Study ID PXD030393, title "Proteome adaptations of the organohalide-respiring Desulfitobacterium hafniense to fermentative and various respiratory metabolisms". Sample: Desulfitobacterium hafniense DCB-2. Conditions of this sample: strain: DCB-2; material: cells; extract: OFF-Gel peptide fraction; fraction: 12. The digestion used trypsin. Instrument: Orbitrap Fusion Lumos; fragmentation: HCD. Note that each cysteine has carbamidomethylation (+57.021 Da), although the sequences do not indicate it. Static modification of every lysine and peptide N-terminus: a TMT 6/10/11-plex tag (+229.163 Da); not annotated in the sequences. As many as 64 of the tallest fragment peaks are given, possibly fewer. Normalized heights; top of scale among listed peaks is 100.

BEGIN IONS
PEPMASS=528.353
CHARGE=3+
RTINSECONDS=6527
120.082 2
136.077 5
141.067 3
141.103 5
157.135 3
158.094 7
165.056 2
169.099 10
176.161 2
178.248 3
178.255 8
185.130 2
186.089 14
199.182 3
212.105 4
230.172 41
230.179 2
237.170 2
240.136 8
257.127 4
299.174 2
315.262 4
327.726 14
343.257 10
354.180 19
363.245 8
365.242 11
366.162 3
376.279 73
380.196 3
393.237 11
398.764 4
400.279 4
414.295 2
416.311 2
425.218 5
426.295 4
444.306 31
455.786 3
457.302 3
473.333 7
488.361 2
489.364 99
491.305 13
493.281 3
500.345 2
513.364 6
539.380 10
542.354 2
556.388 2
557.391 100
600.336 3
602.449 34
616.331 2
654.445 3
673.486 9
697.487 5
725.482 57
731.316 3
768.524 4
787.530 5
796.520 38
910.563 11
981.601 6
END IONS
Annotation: 376.279 (y1 +K); 489.364 (y2 +L); 602.449 (y3 +L); 673.486 (y4 +A); 787.530 (y5 +N); 343.257 (b1 +L); 444.306 (b2 +T); 557.391 (b3 +I); 654.445 (b4 +P); 725.482 (b5 +A); 796.520 (b6 +A); 910.563 (b7 +N); 981.601 (b8 +A); 426.295 (b2-H2O); 539.380 (b3-H2O); 315.262 (a1); 416.311 (a2); 697.487 (a5); 768.524 (a6); 141.103 (internal PA-CO); 157.135 (internal AL-CO); 158.094 (internal AN-CO); 169.099 (internal PA); 185.130 (internal AL); 186.089 (internal AN); 240.136 (internal PAA); 257.127 (internal AAN); 299.174 (internal NAL); 354.180 (internal PAAN); 425.218 (internal PAANA); 230.172 (intact tag)
Best hit: LTIPAANALLK
Assignment confidence: 99%
Molecular formula: C68[13C]8H133N15[15N]2O18 | Calculated mass: 1582.0224 Da | Explained intensity: 81% | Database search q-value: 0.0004 | Taxon: Desulfitobacterium hafniense | Measured neutral mass: 1582.037 Da | Stretches of unproven order: none